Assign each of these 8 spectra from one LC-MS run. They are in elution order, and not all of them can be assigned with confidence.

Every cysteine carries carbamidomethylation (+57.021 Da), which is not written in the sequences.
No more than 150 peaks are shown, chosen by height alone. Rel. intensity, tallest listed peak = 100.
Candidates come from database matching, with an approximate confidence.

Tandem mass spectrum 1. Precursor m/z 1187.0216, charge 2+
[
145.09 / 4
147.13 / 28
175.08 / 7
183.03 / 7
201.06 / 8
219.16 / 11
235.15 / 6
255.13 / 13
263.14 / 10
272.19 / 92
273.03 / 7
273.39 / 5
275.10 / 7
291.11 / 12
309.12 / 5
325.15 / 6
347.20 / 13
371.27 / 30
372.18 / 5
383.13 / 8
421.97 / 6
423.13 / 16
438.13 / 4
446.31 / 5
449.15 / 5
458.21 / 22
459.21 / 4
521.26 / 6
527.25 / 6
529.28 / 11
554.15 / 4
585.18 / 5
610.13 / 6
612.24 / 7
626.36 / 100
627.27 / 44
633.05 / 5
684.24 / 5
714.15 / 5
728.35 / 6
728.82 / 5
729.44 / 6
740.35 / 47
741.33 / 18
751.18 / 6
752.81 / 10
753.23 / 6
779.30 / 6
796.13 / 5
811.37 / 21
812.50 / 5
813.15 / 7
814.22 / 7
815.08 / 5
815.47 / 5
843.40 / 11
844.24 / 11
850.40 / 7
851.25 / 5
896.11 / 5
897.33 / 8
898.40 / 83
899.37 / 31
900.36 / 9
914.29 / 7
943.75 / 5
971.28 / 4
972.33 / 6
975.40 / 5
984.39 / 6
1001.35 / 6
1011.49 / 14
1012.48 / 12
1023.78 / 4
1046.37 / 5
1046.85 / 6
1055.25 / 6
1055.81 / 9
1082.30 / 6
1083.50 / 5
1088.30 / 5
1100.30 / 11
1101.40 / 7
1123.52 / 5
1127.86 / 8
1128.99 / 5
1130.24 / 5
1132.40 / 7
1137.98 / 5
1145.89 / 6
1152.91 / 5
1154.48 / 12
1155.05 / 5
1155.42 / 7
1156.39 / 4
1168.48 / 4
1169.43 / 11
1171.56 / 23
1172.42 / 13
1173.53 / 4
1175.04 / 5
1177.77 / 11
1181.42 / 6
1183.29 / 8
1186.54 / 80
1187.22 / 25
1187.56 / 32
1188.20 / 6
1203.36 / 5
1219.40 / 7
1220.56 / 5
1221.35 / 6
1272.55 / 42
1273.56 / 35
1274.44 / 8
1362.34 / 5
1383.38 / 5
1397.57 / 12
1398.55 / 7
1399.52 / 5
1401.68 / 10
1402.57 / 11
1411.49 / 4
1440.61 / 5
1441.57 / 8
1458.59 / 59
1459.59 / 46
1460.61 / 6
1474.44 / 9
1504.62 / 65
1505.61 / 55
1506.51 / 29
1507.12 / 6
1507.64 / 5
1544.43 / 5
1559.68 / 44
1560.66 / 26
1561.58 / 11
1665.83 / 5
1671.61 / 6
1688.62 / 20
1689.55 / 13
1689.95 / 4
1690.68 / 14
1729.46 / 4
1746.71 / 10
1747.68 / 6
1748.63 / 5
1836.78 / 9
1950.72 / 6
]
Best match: VYCNM[Oxidation]ETGETCISANPASVPR picked at isotope +1
Estimated confidence: very high
Theoretical neutral mass: 2371.0243 Da
Matched intensity: 55%
Taxon: Mus musculus
Precursor neutral mass: 2372.029 Da (M+1 peak)
Peaks accounted for: 175.08 = y1 +R, 272.19 = y2 +P, 371.27 = y3 +V, 458.21 = y4 +S, 529.28 = y5 +A, 626.36 = y6 +P, 740.35 = y7 +N, 811.37 = y8 +A, 898.40 = y9 +S, 1011.49 = y10 +I, 1171.56 = y11 +C, 1272.55 = y12 +T, 1401.68 = y13 +E, 1458.59 = y14 +G, 1559.68 = y15 +T, 1688.62 = y16 +E, 975.40 = y18++ +NM[Oxidation], 263.14 = b2 +VY, 423.13 = b3 +C, 684.24 = b5 +NM[Oxidation], 813.15 = b6 +E, 914.29 = b7 +T, 971.28 = b8 +G, 1100.30 = b9 +E, 1474.44 = b12 +TCI, 1561.58 = b13 +S, 1746.71 = b15 +AN, 255.13 = y2-NH3, 1154.48 = y11-NH3, 1440.61 = y14-H2O, 1441.57 = y14-NH3, 1671.61 = y16-NH3, 796.13 = b6-NH3, 897.33 = b7-NH3, 1082.30 = b9-H2O, 1183.29 = b10-H2O, 1544.43 = b13-NH3, 235.15 = a2, 1177.77 = precursor-H2O++, 372.18 = y3 isotope, 459.21 = y4 isotope, 627.27 = y6 isotope, 741.33 = y7 isotope, 812.50 = y8 isotope, 899.37 = y9 isotope, 1083.50 = b9-H2O isotope, 1101.40 = b9 isotope, 1172.42 = y11 isotope, 1273.56 = y12 isotope, 1402.57 = y13 isotope, 1459.59 = y14 isotope, 1560.66 = y15 isotope, 1689.55 = y16 isotope, 1747.68 = b15 isotope

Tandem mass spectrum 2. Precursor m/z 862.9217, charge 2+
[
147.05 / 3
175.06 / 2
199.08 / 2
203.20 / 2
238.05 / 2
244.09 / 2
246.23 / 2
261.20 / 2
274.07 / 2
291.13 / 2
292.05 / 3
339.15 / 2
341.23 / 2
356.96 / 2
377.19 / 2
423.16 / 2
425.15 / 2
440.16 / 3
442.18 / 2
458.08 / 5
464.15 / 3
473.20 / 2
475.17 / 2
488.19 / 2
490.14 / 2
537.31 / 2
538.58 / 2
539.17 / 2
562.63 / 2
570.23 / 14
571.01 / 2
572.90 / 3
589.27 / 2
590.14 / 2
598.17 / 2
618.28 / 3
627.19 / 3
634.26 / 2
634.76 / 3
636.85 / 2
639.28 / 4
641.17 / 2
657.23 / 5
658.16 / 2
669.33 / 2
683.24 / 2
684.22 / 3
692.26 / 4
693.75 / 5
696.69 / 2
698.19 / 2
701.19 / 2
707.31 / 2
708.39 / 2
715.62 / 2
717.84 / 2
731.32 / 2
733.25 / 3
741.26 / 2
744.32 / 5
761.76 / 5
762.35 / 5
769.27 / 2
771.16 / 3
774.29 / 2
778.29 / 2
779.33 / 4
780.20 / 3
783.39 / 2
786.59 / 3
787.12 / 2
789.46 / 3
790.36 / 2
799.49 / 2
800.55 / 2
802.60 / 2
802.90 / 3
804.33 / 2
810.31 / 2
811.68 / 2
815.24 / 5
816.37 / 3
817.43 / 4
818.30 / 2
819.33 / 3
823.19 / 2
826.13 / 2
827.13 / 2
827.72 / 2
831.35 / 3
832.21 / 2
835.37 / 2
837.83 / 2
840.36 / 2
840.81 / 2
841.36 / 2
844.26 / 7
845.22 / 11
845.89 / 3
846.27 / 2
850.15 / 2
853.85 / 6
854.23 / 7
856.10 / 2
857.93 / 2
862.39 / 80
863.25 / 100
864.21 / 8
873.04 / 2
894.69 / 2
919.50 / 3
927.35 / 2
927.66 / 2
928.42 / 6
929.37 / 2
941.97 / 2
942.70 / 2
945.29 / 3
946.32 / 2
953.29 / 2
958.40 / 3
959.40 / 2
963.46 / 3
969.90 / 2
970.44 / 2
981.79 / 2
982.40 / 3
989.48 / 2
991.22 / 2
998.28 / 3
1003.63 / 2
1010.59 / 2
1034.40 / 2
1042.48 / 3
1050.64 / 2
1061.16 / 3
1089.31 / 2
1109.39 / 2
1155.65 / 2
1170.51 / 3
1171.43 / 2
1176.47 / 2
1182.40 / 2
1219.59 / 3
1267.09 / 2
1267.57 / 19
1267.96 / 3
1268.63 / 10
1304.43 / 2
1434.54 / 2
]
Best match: SN[Deamidated]GPTPELLASSPPDNK
Estimated confidence: high
Theoretical neutral mass: 1723.8265 Da
Precursor mass error: +1.4 ppm
Matched intensity: 18%
Taxon: Mus musculus
Precursor neutral mass: 1723.829 Da
Peaks accounted for: 147.05 = y1 +K, 261.20 = y2 +N, 473.20 = y4 +PD, 570.23 = y5 +P, 657.23 = y6 +S, 744.32 = y7 +S, 815.24 = y8 +A, 928.42 = y9 +L, 1170.51 = y11 +EL, 1267.57 = y12 +P, 458.08 = b5, 684.22 = b7 +PE, 244.09 = y2-NH3, 639.28 = y6-H2O, 339.15 = b4-H2O, 440.16 = b5-H2O, 779.33 = b8-H2O, 175.06 = a2, 854.23 = precursor-H2O++, 658.16 = y6 isotope, 816.37 = y8 isotope, 929.37 = y9 isotope, 1171.43 = y11 isotope

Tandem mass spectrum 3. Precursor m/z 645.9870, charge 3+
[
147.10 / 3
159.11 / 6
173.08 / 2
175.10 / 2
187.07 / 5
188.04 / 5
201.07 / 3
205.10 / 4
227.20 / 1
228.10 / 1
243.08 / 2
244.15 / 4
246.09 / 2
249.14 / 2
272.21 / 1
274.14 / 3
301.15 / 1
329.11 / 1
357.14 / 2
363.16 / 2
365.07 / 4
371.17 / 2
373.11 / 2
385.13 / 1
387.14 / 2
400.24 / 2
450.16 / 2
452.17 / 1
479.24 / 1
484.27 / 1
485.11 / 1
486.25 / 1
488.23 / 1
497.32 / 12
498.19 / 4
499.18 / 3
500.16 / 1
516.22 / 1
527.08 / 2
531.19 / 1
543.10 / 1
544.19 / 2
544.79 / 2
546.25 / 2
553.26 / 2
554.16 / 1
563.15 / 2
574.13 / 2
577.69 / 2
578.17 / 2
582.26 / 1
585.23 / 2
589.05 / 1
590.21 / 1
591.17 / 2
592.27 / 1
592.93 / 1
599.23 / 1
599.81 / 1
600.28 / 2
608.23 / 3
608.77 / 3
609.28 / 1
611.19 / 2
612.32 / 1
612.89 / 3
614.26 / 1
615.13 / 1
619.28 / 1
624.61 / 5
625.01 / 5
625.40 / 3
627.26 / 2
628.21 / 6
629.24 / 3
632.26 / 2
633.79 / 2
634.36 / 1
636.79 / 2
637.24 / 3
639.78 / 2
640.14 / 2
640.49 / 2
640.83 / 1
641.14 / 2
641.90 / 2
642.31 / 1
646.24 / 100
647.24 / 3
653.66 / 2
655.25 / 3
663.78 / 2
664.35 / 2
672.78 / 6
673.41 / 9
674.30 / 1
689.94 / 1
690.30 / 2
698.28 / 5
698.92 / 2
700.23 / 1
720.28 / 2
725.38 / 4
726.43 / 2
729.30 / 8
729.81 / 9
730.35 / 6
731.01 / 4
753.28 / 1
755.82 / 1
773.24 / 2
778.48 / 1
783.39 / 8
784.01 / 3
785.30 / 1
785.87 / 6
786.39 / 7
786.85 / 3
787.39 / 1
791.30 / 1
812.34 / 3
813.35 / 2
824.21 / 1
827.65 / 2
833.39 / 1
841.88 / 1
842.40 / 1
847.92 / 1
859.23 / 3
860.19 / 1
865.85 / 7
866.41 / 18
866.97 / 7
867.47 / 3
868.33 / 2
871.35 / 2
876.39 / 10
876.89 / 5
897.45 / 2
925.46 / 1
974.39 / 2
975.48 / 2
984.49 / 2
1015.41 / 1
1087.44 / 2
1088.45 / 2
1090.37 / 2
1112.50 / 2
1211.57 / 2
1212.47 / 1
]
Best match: GM[Oxidation]CLLEQIDSFKPPQR picked at isotope +1
Estimated confidence: very high
Theoretical neutral mass: 1933.9390 Da
Matched intensity: 17%
Taxon: Mus musculus
Precursor neutral mass: 1934.939 Da (M+1 peak)
Peaks accounted for: 175.10 = y1 +R, 400.24 = y3 +PQ, 497.32 = y4 +P, 974.39 = y8, 672.78 = y11++ +EQI, 729.81 = y12++ +L, 786.39 = y13++ +L, 866.41 = y14++ +C, 205.10 = b2 +GM[Oxidation], 365.07 = b3 +C, 591.17 = b5 +LL, 582.26 = b10++, 187.07 = b2-H2O, 639.78 = precursor-H2O+++, 498.19 = y4 isotope, 592.27 = b5 isotope

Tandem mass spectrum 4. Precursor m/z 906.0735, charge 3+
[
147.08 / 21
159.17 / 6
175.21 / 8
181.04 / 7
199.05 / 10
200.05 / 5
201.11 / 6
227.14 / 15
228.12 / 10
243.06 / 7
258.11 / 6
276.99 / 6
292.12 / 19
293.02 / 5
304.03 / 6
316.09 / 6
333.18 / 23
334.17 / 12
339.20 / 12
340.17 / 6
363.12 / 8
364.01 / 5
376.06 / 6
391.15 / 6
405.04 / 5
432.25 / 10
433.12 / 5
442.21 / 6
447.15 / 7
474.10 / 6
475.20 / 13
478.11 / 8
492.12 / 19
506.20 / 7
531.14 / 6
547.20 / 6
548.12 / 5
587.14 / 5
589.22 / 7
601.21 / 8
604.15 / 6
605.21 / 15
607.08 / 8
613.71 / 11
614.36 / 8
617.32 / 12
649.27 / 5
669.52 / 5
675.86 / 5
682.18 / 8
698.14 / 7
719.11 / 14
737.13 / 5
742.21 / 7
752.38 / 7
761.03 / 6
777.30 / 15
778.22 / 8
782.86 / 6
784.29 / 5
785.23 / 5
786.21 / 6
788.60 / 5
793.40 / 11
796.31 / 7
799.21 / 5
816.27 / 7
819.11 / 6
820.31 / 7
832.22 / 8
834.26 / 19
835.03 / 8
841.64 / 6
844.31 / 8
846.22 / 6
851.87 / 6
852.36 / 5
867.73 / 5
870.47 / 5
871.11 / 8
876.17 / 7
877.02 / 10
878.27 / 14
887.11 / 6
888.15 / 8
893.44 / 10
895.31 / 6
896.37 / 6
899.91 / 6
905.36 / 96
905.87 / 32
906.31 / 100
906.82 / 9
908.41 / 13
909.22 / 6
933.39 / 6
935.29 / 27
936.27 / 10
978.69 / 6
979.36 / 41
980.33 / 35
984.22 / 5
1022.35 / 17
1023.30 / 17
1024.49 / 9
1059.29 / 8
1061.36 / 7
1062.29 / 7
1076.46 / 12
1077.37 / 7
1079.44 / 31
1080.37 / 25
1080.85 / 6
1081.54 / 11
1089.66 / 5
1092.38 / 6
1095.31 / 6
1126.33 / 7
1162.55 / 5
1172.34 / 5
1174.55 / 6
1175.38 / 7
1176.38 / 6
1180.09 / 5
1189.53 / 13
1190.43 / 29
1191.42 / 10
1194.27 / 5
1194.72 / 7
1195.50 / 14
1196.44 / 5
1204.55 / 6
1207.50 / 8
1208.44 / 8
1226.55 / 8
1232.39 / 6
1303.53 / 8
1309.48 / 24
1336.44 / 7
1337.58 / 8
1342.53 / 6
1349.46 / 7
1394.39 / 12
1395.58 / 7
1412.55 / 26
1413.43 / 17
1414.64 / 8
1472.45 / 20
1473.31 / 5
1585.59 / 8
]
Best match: YQAEINDLENLGEM[Oxidation]GSGTCGQVWK picked at isotope +1
Estimated confidence: very high
Theoretical neutral mass: 2714.1952 Da
Matched intensity: 29%
Taxon: Mus musculus
Precursor neutral mass: 2715.199 Da (M+1 peak)
Peaks accounted for: 147.08 = y1 +K, 333.18 = y2 +W, 432.25 = y3 +V, 617.32 = y5 +GQ, 777.30 = y6 +C, 878.27 = y7 +T, 935.29 = y8 +G, 1022.35 = y9 +S, 1079.44 = y10 +G, 1226.55 = y11 +M[Oxidation], 1412.55 = y13 +GE, 820.31 = y15++ +NL, 292.12 = b2 +YQ, 363.12 = b3 +A, 492.12 = b4 +E, 605.21 = b5 +I, 719.11 = b6 +N, 834.26 = b7 +D, 1076.46 = b9 +LE, 1190.43 = b10 +N, 1303.53 = b11 +L, 316.09 = y2-NH3, 1061.36 = y10-H2O, 1208.44 = y11-H2O, 816.27 = b7-H2O, 1342.53 = b12-H2O, 899.91 = precursor-H2O+++, 778.22 = y6 isotope, 936.27 = y8 isotope, 1077.37 = b9 isotope, 1080.37 = y10 isotope, 1191.42 = b10 isotope, 1413.43 = y13 isotope

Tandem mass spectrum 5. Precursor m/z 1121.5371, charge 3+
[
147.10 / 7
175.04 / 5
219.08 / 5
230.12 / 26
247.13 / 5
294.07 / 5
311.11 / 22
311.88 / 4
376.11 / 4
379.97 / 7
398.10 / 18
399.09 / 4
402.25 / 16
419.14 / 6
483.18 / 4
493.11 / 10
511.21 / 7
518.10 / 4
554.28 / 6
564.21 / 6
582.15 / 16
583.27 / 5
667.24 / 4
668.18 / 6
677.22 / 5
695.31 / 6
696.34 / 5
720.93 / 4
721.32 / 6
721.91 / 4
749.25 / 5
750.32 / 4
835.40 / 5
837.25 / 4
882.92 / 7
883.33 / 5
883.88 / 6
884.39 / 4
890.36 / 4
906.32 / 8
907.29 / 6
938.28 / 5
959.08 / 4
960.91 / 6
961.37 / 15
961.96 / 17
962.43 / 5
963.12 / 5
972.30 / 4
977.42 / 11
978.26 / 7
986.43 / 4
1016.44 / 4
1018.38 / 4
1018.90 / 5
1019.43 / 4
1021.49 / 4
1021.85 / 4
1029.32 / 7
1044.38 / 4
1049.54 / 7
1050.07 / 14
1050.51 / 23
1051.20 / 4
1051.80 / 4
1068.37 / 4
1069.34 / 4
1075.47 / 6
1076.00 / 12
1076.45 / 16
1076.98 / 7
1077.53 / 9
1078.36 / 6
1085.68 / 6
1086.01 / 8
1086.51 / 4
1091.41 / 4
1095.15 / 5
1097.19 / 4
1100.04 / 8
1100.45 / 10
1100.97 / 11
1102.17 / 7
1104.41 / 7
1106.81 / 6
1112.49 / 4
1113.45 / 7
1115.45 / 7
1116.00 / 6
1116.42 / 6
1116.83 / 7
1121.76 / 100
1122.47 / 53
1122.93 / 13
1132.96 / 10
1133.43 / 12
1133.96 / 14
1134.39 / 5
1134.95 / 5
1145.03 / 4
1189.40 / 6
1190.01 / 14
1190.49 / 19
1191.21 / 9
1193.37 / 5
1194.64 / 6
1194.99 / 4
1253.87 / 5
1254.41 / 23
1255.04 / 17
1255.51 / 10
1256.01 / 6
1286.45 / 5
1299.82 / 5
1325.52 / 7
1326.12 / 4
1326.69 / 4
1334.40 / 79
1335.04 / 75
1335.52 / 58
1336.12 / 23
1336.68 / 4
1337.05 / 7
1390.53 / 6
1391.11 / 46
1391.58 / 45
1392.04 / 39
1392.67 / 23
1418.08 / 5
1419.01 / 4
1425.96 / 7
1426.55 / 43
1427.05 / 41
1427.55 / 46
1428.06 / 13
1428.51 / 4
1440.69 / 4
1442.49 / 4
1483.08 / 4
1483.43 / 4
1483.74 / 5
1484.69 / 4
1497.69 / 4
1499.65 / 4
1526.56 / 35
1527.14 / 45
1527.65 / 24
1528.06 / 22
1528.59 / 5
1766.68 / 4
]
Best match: YM[Oxidation]SLAICELDN[Deamidated]DRPGLGPGPLVAAACSDGAVR
Estimated confidence: high
Theoretical neutral mass: 3361.5741 Da
Precursor mass error: +4.6 ppm
Matched intensity: 29%
Taxon: Mus musculus
Precursor neutral mass: 3361.589 Da
Peaks accounted for: 175.04 = y1 +R, 402.25 = y4 +GAV, 835.40 = y8, 906.32 = y9 +A, 977.42 = y10 +A, 1076.45 = y11 +V, 1440.69 = y15, 1497.69 = y16 +G, 882.92 = y19++ +PGL, 961.37 = y20++ +R, 1076.00 = y22++ +N[Deamidated]D, 1133.96 = y23++ +D, 1190.49 = y24++ +L, 1255.04 = y25++ +E, 1334.40 = y26++ +C, 1391.11 = y27++ +I, 1426.55 = y28++ +A, 1483.43 = y29++ +L, 1527.14 = y30++ +S, 311.11 = b2 +YM[Oxidation], 398.10 = b3 +S, 511.21 = b4 +L, 582.15 = b5 +A, 695.31 = b6 +I, 1442.49 = b12, 961.96 = b17++, 564.21 = b5-H2O, 1194.64 = b10-H2O, 493.11 = b4-H2O or b8++, 399.09 = b3 isotope, 583.27 = b5 isotope, 978.26 = y10 isotope

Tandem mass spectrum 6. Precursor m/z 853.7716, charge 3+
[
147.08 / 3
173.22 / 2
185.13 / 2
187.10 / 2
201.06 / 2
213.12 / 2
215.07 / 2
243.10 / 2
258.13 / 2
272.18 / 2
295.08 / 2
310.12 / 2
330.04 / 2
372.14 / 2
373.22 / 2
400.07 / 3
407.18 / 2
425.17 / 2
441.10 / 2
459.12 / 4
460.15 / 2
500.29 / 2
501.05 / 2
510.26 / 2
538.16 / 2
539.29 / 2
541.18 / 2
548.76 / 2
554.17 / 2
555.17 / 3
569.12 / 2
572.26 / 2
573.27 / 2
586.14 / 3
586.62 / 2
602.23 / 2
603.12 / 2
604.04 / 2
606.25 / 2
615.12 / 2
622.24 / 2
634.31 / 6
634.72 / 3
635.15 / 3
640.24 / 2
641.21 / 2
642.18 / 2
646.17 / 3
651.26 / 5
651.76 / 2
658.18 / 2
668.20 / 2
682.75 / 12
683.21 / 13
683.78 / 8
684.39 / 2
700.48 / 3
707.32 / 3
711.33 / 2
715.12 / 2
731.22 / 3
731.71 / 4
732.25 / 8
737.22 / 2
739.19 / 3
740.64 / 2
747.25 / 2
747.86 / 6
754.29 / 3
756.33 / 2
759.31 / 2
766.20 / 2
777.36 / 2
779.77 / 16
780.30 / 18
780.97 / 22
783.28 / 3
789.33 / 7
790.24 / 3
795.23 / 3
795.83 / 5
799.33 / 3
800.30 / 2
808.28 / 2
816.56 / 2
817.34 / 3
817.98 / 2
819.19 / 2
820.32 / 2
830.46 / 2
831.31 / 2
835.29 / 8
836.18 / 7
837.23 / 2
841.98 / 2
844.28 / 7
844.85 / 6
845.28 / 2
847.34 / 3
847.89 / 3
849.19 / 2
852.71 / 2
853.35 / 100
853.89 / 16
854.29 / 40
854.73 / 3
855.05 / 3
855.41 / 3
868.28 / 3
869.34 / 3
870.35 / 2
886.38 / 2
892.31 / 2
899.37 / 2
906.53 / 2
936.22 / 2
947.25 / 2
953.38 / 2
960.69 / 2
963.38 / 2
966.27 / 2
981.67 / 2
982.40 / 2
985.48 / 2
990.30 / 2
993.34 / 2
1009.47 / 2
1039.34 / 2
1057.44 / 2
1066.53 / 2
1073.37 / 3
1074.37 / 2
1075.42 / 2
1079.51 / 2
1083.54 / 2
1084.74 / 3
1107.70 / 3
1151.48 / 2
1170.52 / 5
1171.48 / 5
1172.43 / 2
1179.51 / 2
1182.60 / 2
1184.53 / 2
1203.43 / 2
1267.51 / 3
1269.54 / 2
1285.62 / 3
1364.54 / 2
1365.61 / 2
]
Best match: SLEEILNSIPPPPPPAM[Oxidation]ASEAGAPR picked at isotope +2
Estimated confidence: high
Theoretical neutral mass: 2556.2894 Da
Matched intensity: 14%
Taxon: Mus musculus
Precursor neutral mass: 2558.293 Da (M+2 peak)
Peaks accounted for: 272.18 = y2 +PR, 1073.37 = y11, 1170.52 = y12 +P, 1267.51 = y13 +P, 634.31 = y13++, 1364.54 = y14 +P, 683.21 = y14++, 731.71 = y15++ +P, 780.30 = y16++ +P, 201.06 = b2 +SL, 330.04 = b3 +E, 459.12 = b4 +E, 572.26 = b5 +I, 799.33 = b7 +LN, 886.38 = b8 +S, 936.22 = b18++, 173.22 = a2, 847.34 = precursor-H2O+++, 800.30 = b7 isotope, 1074.37 = y11 isotope

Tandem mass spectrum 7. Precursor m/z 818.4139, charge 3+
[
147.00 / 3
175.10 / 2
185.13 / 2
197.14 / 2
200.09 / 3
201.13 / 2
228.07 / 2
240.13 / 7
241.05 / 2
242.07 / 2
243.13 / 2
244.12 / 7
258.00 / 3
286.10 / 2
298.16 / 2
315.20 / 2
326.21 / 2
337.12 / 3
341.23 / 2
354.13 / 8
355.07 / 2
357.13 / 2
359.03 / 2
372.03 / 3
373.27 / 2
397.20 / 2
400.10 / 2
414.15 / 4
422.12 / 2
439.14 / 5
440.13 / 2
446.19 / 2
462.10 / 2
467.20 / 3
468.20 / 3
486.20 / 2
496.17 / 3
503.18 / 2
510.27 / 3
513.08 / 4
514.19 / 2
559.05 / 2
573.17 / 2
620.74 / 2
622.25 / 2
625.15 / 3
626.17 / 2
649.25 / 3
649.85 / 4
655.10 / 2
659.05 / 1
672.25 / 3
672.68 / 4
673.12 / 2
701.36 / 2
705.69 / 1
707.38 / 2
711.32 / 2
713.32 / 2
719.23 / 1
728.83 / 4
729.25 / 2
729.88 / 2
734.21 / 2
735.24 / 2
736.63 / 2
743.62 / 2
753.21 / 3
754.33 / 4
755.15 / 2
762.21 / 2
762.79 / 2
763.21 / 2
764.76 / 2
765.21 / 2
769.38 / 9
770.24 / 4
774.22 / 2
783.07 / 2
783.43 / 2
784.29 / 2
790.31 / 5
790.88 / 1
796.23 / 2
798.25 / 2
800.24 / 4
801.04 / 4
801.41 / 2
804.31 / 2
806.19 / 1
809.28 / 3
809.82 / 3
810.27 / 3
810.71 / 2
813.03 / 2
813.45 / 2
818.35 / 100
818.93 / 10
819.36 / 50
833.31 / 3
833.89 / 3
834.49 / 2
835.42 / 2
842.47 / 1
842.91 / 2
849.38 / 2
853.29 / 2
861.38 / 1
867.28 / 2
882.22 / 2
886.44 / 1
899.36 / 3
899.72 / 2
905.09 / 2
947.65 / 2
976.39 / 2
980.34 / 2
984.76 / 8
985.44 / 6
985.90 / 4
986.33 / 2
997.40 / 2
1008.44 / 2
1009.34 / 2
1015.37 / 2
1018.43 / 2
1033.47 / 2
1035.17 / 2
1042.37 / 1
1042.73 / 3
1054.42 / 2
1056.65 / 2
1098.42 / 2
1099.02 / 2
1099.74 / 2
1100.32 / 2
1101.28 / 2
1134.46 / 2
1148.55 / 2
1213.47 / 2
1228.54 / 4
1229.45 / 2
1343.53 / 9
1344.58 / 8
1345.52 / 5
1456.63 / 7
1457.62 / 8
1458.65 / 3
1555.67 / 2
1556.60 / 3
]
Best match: EQNIGDIQVLN[Deamidated]GYFVHYFAPK
Estimated confidence: high
Theoretical neutral mass: 2452.2063 Da
Precursor mass error: +5.5 ppm
Matched intensity: 18%
Taxon: Mus musculus
Precursor neutral mass: 2452.220 Da
Peaks accounted for: 147.00 = y1 +K, 244.12 = y2 +P, 315.20 = y3 +A, 462.10 = y4 +F, 625.15 = y5 +Y, 762.21 = y6 +H, 861.38 = y7 +V, 1008.44 = y8 +F, 1228.54 = y10 +GY, 1343.53 = y11 +N[Deamidated], 672.68 = y11++, 1456.63 = y12 +L, 728.83 = y12++, 1555.67 = y13 +V, 842.47 = y14++ +Q, 899.36 = y15++ +I, 984.76 = y17++ +GD, 1098.42 = y19++ +NI, 258.00 = b2 +EQ, 372.03 = b3 +N, 997.40 = b9, 980.34 = b9-NH3, 769.38 = y20-H2O+++ or y13-H2O++, 626.17 = y5 isotope, 1229.45 = y10 isotope, 1344.58 = y11 isotope, 1556.60 = y13 isotope

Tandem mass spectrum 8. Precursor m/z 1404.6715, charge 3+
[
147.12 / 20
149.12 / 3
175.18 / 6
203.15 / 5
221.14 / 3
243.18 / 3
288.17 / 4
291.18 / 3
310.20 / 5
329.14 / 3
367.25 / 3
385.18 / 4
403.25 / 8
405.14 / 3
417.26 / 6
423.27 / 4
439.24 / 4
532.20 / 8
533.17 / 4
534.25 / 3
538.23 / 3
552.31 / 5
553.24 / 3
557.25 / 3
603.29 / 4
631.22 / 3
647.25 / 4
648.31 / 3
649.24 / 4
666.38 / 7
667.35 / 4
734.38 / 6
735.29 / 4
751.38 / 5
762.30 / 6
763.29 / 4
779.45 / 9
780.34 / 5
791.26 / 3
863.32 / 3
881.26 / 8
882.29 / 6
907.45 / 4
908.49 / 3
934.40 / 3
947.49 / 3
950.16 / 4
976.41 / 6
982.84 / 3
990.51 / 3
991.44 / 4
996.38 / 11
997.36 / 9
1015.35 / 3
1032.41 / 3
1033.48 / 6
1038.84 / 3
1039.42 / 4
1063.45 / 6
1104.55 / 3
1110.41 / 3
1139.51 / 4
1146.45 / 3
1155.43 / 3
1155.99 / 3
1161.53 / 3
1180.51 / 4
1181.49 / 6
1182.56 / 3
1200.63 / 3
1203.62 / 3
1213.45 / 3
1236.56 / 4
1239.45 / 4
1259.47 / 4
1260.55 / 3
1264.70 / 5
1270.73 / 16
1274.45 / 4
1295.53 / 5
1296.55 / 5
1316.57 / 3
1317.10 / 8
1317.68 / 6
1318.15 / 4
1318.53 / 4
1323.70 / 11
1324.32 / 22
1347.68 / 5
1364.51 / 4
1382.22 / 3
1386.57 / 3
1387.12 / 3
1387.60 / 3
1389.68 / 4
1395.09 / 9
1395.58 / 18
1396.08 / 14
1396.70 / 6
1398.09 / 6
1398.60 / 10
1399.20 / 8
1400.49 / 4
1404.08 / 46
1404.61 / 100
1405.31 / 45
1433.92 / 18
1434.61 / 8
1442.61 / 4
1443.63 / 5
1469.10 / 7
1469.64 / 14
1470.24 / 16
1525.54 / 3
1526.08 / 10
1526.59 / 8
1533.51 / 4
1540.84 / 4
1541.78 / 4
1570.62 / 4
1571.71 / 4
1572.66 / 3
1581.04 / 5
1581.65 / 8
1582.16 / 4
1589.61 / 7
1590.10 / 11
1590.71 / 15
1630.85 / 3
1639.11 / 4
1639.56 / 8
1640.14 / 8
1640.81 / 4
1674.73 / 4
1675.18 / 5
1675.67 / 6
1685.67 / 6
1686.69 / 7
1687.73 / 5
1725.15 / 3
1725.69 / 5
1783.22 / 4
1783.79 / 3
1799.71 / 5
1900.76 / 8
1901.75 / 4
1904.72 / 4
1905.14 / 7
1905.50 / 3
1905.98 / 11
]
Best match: LECPFDTAVQLAAYNLQAELGDYDLAEHSPELVSEFR picked at isotope +1
Estimated confidence: moderate
Next best: LECPFDTAVQLAAYN[Deamidated]LQAELGDYDLAEHSPELVSEFR [very low]
The 1 Da shift has two readings: isotope or deamidation.
Taxon: Mus musculus
Precursor neutral mass: 4210.993 Da (M+1 peak)
Peaks accounted for, assuming the first: 175.18 = y1 +R, 538.23 = y4 +SEF, 976.41 = y8, 1063.45 = y9 +S, 1200.63 = y10 +H, 1400.49 = y12 +AE, 1259.47 = y22++, 1317.10 = y23++ +N, 1398.09 = y24++ +Y, 1433.92 = y25++ +A, 1469.64 = y26++ +A, 1526.08 = y27++ +L, 1590.10 = y28++ +Q, 1639.56 = y29++ +V, 1675.18 = y30++ +A, 1725.69 = y31++ +T, 1783.22 = y32++ +D, 1905.14 = y34++ +PF, 1270.73 = y34+++, 1323.70 = y35+++ +C, 243.18 = b2 +LE, 403.25 = b3 +C, 647.25 = b5 +PF, 762.30 = b6 +D, 863.32 = b7 +T, 934.40 = b8 +A, 1033.48 = b9 +V, 1161.53 = b10 +Q, 1274.45 = b11 +L, 385.18 = b3-H2O, 763.29 = b6 isotope

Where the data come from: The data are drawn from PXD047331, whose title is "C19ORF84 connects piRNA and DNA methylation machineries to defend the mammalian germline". organism=Mus musculus. The study examines how the piRNA pathway directs DNA methylation of young transposons in the male mouse germline, identifying C19ORF84 as a partner of SPOCD1 that links it to the de novo methylation machinery. Immunoprecipitation-mass spectrometry of tagged germline proteins was used to define interactors; this run is an HA-tagged DNMT3L pull-down. Proteolysis was carried out with trypsin. Instrument: Orbitrap Fusion Lumos; fragmentation: HCD. MS2 resolution: low (0.5 m/z tolerance).